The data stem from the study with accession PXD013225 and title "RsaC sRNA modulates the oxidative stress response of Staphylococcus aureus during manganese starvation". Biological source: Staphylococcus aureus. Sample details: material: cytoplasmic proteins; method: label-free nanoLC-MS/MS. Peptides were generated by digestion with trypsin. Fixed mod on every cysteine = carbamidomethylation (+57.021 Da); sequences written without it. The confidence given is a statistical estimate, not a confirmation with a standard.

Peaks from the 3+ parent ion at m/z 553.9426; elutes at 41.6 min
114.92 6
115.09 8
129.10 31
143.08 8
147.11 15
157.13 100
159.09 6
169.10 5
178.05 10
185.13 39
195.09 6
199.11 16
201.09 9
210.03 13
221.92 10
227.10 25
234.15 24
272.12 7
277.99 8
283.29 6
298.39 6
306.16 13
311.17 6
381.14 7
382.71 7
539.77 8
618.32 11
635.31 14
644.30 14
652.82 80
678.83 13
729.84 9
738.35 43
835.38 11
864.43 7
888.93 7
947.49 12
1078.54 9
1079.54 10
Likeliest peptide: ALGNPEMSNKNAQASK
Confidence: fairly high, 90%
Backbone bonds with an ion: 7 of 15
Protein: ATP-dependent Clp protease ATP-binding subunit ClpC (clpC, Q99W78)
Taxon: Staphylococcus aureus
Observed mass: 1658.806 Da
Explained peaks:
129.10,y1-18
147.11,y1
157.13,a2
185.13,b2
199.11,internal PE-28
227.10,internal PE
234.15,y2
539.77,y10(2+)
618.32,y6
644.30,y12-17(2+)
652.82,y12(2+)
729.84,y14-17(2+)
738.35,y14(2+)
947.49,y9
1078.54,y10
1079.54,y10 isotope